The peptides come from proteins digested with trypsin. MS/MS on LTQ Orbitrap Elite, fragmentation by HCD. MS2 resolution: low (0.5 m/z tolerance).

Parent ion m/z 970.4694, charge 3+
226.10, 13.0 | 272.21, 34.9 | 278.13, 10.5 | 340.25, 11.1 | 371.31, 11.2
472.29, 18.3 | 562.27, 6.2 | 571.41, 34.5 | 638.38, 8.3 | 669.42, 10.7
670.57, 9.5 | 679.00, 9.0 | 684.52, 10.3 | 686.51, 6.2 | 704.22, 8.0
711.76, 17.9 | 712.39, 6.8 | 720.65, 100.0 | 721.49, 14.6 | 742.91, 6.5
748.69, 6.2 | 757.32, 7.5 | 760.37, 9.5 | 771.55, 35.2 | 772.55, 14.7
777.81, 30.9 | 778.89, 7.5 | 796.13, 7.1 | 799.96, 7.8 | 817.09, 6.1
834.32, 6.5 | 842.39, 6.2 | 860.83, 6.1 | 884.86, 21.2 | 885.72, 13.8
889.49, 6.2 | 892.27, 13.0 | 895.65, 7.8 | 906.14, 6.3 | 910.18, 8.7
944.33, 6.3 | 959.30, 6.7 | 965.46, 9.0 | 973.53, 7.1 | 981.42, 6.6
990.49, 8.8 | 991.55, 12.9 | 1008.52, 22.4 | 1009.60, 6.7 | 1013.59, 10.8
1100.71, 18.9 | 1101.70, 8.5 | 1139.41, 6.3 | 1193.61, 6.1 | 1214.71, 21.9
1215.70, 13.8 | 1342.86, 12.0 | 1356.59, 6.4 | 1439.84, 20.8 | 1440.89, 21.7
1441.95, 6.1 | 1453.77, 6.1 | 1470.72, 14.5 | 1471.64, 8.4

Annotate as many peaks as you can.
y13^2 at 720.65, y7 at 771.55, y2 at 272.21, y5 at 571.41, y14^2 at 777.81, b10 at 1008.52, y11 at 1214.71, y13 iso1 at 1440.89, y13 at 1439.84, y10 at 1100.71, y4 at 472.29, y7 iso1 at 772.55, b14 at 1470.72, y11 iso1 at 1215.70, b10-17 at 991.55, y12 at 1342.86, y3 at 371.31, y9 or b19^2 at 1013.59, y6 at 684.52, b13^2 at 679.00, b10-18 at 990.49, y10 iso1 at 1101.70, b14 iso1 at 1471.64, b10 iso1 at 1009.60, b13 at 1356.59, b6 at 562.27, b12 at 1193.61

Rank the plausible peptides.
SSGNTDSM(+15.99)LVANYNPQNSEISIVTVPR
Assignment confidence: high

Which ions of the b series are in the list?
b6, b10, b12, b13 and b14.

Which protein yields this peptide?
Cell envelope-related transcriptional attenuator (Ccel_0666, B8I7C2, Ruminiclostridium cellulolyticum), residues 67 to 93.